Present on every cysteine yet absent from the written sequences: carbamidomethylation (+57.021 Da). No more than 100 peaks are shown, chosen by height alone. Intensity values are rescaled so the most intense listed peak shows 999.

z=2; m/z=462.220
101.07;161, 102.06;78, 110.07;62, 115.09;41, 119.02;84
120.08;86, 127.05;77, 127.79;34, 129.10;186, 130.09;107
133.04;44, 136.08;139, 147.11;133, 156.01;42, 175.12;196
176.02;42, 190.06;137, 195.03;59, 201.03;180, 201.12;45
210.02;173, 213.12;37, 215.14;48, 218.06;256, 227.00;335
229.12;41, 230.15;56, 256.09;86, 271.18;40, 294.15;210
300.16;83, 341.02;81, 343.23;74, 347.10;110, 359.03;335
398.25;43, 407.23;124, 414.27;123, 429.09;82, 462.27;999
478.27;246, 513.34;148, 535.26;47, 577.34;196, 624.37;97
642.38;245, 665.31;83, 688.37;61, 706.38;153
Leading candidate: GCEVALM(ox)K
Reliability: very strong, 99%
Intensity explained: 42% | Bonds covered: 6 of 7 | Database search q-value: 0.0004 | Residues whose order the peaks leave open: G1-C2
Marked peaks:
y1 147.11
y2 294.15
y3 407.23
y4 478.27
y5 577.34
y6 706.38
b2 218.06
b3 347.10
y1-H2O 129.10
y1-NH3 130.09
y2-CH4SO 230.15
y3-CH4SO 343.23
y4-CH4SO 414.27
y5-CH4SO 513.34
y6-CH4SO 642.38
y6-H2O 688.37
a2 190.06
internal EVA 300.16
immonium E 102.06
immonium C(cam) 133.04

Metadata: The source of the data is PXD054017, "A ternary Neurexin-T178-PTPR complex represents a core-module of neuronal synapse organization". Species listed for the study: Mus musculus and Rattus norvegicus. Digest: trypsin.